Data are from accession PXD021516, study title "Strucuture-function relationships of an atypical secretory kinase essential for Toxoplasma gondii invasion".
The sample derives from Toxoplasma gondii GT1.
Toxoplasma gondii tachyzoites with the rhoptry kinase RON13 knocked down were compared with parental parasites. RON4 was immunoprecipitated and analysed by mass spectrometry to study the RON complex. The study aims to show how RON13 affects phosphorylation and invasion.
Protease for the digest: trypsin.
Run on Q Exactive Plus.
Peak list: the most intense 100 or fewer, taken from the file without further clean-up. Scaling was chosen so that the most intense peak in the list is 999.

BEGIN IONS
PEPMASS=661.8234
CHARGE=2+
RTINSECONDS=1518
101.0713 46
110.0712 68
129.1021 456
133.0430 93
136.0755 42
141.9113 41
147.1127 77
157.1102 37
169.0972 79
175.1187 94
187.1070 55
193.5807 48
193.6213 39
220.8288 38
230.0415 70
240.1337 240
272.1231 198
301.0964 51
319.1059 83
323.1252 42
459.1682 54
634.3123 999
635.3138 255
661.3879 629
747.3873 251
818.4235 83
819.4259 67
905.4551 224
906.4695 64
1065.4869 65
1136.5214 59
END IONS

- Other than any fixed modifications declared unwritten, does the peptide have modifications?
  Yes, report carbamidomethylation on C4.

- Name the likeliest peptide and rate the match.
  #1 VSAC(+57.02)SALPSSSTR - firm, 99%

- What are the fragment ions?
  133.0430 imm C(cam)
169.0972 b2-H2O
175.1187 y1
187.1070 b2
240.1337 b3-H2O
272.1231 PSS internal
319.1059 SAC(+57.02) internal
634.3123 y6
635.3138 y6 isotope
747.3873 y7
818.4235 y8
819.4259 y8 isotope
905.4551 y9
1065.4869 y10
1136.5214 y11

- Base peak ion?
  m/z 634.3123 corresponds to y6, i.e. the last 6 residues (PSSSTR), charge 1+.